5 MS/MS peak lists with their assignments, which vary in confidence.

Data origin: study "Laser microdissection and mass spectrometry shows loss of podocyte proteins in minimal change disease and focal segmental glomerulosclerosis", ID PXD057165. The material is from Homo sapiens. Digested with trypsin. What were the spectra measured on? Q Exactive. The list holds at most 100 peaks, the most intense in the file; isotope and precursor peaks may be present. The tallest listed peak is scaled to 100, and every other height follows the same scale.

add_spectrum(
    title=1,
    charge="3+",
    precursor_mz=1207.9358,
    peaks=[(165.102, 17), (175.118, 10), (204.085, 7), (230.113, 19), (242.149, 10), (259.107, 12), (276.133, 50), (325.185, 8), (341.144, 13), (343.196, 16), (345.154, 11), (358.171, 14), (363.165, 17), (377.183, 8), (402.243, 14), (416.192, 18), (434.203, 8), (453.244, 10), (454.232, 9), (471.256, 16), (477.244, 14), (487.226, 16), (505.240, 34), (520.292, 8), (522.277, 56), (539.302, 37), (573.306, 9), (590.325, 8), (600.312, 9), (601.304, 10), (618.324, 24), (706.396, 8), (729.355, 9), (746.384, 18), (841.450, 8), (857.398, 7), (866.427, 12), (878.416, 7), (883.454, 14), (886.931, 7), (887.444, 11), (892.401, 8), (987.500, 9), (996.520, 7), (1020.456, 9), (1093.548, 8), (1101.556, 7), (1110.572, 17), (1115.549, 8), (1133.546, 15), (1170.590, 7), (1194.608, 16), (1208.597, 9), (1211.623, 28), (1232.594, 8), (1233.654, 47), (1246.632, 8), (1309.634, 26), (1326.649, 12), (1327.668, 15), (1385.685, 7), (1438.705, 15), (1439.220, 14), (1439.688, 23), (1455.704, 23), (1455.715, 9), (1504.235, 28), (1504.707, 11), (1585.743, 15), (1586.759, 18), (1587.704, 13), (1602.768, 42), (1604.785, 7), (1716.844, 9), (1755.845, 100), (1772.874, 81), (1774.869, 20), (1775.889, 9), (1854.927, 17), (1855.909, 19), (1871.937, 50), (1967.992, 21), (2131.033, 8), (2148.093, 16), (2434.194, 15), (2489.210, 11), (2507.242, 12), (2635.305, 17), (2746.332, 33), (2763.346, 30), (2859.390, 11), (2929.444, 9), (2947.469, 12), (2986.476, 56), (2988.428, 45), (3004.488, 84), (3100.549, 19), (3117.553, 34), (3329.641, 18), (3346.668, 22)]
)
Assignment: FQSAAIGALQEASEAYLVGLFEDTNLC(cam)AIHAK(fo)R
Posterior probability: 0.90
Could also be: none found
Elemental formula: C160H249N43O51S; Cleavages seen: 22 of 32; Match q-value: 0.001; Residues the ladder does not order: F1-Q2, E11-A15, Y16-L17, G19-L20, C27-I29, A31-K32
Peak annotations: 1755.845 is y15-NH3, 3004.488 is y27, 1772.874 is y15, 522.277 is y4-NH3, 2986.476 is y27-H2O, 276.133 is b2, 1871.937 is y16, 1602.768 is y13, 539.302 is y4, 3117.553 is y28, 505.240 is b5, 2746.332 is y24-NH3, 2763.346 is y24, 1211.623 is y10, 1309.634 is y11-NH3, 618.324 is b6, 1455.704 is y12, 3346.668 is y31, 1967.992 is y17-NH3, 230.113 is int SAA, 3100.549 is y28-NH3, 746.384 is b8, 416.192 is b4-H2O, 3329.641 is y31-NH3, 1586.759 is y13-NH3 iso1, 2635.305 is y23, 363.165 is b3, 1110.572 is y9, 1854.927 is y16-NH3, 1194.608 is y10-NH3, 343.196 is int SAAI, 2148.093 is y18, 487.226 is b5-H2O, 1585.743 is y13-NH3, 1438.705 is y25^2, 402.243 is y3, 358.171 is int QSAA, 883.454 is y7, 477.244 is a5, 1326.649 is y11, 259.107 is b2-NH3, 2947.469 is y26, 866.427 is y7-NH3, 2859.390 is y25-NH3, 345.154 is b3-H2O, 2489.210 is y22-NH3, 601.304 is b6-NH3, 242.149 is int LQ, 175.118 is y1, 729.355 is b8-NH3, 600.312 is b6-H2O, 2929.444 is y26-H2O, 590.325 is a6, 706.396 is y6-NH3, 1093.548 is y9-NH3, 434.203 is b4, 841.450 is b9-H2O, 2131.033 is y18-NH3, 1385.685 is b14-H2O, 1170.590 is b12-NH3, 886.931 is y15^2, 1101.556 is y19-NH3^2, 878.416 is y15-NH3^2, 996.520 is y8

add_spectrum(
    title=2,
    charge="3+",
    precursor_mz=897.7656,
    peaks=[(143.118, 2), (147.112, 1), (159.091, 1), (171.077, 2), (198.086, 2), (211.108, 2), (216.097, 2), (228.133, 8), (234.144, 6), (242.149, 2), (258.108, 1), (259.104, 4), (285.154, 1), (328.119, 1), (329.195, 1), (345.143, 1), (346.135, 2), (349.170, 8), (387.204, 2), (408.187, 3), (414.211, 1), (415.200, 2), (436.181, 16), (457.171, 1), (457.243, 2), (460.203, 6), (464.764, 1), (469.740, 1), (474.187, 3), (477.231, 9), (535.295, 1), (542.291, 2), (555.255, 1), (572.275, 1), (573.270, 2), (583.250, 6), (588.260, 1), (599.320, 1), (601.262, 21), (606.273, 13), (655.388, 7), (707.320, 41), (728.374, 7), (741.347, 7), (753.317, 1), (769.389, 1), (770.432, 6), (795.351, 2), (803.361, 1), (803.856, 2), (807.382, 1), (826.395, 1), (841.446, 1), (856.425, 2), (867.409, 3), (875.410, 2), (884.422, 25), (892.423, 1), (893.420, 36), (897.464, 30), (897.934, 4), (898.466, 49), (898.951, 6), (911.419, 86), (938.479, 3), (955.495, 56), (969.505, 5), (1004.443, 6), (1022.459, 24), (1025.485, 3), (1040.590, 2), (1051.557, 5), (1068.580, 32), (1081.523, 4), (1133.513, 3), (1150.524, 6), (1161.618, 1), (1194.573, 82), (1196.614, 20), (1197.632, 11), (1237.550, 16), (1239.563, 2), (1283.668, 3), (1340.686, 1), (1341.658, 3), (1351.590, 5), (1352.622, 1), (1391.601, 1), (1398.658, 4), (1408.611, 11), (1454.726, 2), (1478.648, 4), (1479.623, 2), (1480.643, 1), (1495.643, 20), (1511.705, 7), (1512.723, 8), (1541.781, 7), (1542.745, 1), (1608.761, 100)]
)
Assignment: VQWK(me)VDNALQSGNSQESVTEQDSK
Posterior probability: 0.85
Could also be: none found
Elemental formula: C112H179N33O44; Cleavages seen: 18 of 23; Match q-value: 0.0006; Residues the ladder does not order: V1-Q2, K4-V5, D6-A8, S17-V18
Peak annotations: 955.495 is b8, 707.320 is y6, 893.420 is y8, 1068.580 is b9, 1022.459 is y9, 1495.643 is y14, 1237.550 is y11, 606.273 is y5, 1408.611 is y13, 477.231 is y4, 228.133 is b2, 349.170 is y3, 655.388 is b5, 1541.781 is b14, 1150.524 is y10, 234.144 is y2, 1004.443 is y9-H2O, 460.203 is y4-NH3, 1051.557 is b9-NH3, 1351.590 is y12, 259.104 is int SGN, 1283.668 is b11, 938.479 is b8-NH3, 1040.590 is a9, 216.097 is int QS, 346.135 is int SGNS, 875.410 is y8-H2O, 198.086 is int QS-H2O, 211.108 is b2-NH3, 1454.726 is b13, 242.149 is int LQ, 414.211 is b3, 469.740 is b8-NH3^2, 147.112 is y1, 588.260 is y5-H2O, 1391.601 is y13-NH3, 329.195 is int WK(me), 1340.686 is b12, 159.091 is immonium W, 258.108 is int QE

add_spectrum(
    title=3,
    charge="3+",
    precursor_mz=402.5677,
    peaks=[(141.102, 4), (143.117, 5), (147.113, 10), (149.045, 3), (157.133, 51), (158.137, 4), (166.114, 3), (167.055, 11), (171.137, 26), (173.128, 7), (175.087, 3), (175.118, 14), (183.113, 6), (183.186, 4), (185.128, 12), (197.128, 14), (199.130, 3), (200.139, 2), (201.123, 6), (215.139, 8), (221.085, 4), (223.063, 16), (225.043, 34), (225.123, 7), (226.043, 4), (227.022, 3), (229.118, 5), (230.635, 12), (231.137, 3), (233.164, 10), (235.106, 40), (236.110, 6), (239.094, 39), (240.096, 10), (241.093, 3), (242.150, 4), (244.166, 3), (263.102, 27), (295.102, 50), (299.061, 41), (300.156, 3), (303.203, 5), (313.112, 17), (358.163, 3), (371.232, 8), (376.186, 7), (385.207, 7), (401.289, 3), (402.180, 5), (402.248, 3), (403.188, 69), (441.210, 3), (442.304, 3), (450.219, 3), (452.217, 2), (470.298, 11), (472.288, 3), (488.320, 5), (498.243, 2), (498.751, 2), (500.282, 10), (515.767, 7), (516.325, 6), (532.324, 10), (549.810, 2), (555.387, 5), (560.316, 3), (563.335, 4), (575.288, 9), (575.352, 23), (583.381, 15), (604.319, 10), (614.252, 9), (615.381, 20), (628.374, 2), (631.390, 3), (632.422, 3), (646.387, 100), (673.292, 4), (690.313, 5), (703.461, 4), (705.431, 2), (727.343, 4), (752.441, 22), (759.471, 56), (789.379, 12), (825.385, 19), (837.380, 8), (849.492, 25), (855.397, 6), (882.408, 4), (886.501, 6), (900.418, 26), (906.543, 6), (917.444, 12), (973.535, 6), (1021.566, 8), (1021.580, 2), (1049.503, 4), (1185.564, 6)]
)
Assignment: ALDFIASK(cam)GVK
Posterior probability: 0.70
Could also be: none found
Peak annotations: 646.387 is y6, 759.471 is y7, 157.133 is a2, 575.352 is y5, 185.128 is b2, 147.113 is y1, 1021.566 is y9, 371.232 is y7-H2O^2, 376.186 is int LDF, 906.543 is y8, 488.320 is y4, 303.203 is y3, 158.137 is a2 iso1, 300.156 is b3, 628.374 is y6-H2O

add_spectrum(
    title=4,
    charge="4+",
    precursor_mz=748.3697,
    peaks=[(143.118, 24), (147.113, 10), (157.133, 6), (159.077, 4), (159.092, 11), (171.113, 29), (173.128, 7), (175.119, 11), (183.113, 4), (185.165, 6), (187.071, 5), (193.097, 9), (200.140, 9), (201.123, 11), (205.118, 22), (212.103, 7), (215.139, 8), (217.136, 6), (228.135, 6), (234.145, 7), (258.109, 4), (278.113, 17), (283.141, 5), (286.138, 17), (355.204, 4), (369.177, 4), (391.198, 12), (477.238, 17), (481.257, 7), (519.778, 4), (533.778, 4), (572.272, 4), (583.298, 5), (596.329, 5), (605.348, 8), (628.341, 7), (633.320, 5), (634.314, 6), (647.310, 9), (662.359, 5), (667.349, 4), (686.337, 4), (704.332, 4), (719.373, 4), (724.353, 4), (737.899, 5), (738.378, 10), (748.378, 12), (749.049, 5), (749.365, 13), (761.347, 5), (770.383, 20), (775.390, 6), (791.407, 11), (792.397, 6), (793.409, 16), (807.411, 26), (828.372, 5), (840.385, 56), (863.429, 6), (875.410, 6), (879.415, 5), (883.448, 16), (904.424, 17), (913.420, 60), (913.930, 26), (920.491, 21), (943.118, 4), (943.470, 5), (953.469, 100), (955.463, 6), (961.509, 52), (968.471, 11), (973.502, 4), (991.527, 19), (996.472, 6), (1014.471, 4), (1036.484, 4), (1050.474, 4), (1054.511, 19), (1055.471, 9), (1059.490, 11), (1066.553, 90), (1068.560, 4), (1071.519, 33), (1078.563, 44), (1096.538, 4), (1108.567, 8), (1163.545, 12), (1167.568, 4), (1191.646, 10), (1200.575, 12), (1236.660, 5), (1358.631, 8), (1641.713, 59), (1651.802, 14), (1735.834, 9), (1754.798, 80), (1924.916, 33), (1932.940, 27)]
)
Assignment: DADLRPGDIIVAIN(-nh3)GESAEGMLHAEAQSK
Posterior probability: 0.70
Could also be: none found
Peak annotations: 953.469 is b9, 1066.553 is b10, 1754.798 is y17, 913.420 is y18^2, 1641.713 is y16, 840.385 is b8, 1924.916 is y19, 1071.519 is y10, 171.113 is int VA, 807.411 is y24^3, 143.118 is int VA-CO, 770.383 is y7, 1054.511 is b21^2, 286.138 is int GDI, 904.424 is y18-H2O^2, 477.238 is b9^2, 883.448 is y8, 1200.575 is y11, 147.113 is y1, 1358.631 is y13, 234.145 is y2, 633.320 is y6, 1236.660 is b12, 187.071 is b2, 159.077 is a2, 533.778 is b10^2, 258.109 is int AEG

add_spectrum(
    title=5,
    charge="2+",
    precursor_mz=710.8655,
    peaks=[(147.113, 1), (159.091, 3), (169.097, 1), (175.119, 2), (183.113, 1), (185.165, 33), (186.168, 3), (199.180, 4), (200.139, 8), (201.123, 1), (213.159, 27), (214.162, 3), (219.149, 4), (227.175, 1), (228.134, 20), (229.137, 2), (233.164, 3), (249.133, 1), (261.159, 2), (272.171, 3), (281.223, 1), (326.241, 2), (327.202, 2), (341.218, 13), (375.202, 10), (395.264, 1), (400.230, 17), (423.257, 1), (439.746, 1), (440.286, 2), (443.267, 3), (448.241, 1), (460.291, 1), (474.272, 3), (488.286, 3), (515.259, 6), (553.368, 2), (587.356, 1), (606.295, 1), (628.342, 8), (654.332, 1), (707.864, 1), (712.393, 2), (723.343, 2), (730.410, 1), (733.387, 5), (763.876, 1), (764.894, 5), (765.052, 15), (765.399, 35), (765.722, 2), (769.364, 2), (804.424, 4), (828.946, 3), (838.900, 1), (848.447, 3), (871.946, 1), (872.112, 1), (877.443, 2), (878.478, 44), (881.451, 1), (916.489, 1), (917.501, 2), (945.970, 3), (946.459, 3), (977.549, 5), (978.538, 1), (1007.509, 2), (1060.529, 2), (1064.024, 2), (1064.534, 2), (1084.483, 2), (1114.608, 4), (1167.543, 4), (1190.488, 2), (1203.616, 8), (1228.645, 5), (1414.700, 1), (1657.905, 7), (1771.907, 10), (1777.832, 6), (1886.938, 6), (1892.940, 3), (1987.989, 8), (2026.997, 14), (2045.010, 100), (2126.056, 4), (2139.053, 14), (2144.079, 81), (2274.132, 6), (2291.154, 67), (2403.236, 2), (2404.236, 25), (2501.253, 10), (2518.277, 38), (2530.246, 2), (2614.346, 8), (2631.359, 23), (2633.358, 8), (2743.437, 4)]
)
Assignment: QPWSDFAVLNGGK with an M+2 precursor
Posterior probability: 0.30
Could also be: none found
Peak annotations: 375.202 is y4, 488.286 is y5, 159.091 is immonium W, 261.159 is y3, 1007.509 is y10, 587.356 is y6, 147.113 is y1